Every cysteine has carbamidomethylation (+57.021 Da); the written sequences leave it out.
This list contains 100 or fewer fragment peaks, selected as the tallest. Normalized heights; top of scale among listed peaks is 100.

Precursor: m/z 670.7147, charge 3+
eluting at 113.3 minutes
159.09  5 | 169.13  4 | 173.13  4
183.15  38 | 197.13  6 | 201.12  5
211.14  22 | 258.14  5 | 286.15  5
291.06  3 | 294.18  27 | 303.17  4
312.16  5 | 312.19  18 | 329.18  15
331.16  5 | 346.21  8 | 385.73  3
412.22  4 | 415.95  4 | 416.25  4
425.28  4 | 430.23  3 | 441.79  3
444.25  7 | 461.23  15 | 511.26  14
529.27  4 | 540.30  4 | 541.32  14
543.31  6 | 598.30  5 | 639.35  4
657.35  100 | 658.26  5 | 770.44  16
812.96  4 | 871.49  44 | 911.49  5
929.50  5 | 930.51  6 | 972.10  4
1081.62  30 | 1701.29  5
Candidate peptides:
- LSSGVVWSLPITLPVDAQK (high, 99%)
Formula: C93H152N22O27
Bond coverage: 9 of 18
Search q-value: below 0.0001
From protein: Sulfate adenylyltransferase (sat, O34764)
Residues: 66-84
Neutral mass: 2009.122 Da
Stretches of unproven order: L1-S2, S3-V5, W7-L9, P10-I11, P14-V15, A17-K19
Fragment assignments:
- 159.09: imm W
- 169.13: int(PV-CO)
- 173.13: a2
- 183.15: int(LP-CO)
- 197.13: int(PV)
- 201.12: b2
- 211.14: int(LP)
- 258.14: y2-NH3
- 286.15: int(VW)
- 294.18: int(PIT-H2O)
- 312.16: int(PVD)
- 312.19: int(PIT)
- 329.18: y6²⁺
- 331.16: int(SSGV)
- 346.21: y3
- 385.73: y7²⁺
- 425.28: int(LPIT)
- 444.25: b5
- 461.23: y4
- 541.32: y10²⁺
- 543.31: b6
- 639.35: y6-H2O
- 657.35: y6
- 770.44: y7
- 871.49: y8
- 911.49: b9-H2O
- 929.50: b9
- 930.51: b9 iso1
- 1081.62: y10

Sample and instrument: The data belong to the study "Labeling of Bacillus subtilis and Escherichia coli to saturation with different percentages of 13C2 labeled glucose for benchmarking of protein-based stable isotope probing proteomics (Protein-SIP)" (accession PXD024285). Species listed for the study: Escherichia coli and Bacillus subtilis subsp. subtilis 6051-HGW. Experimental condition: strain: ATCC 6051; material: cells; medium: Bacillus minimal medium with glucose; treatment: glucose-2-13C labeling; dose: 0% 13C2 glucose (natural abundance). Digested with trypsin. Acquisition details: instrument Q Exactive Plus, fragmentation HCD.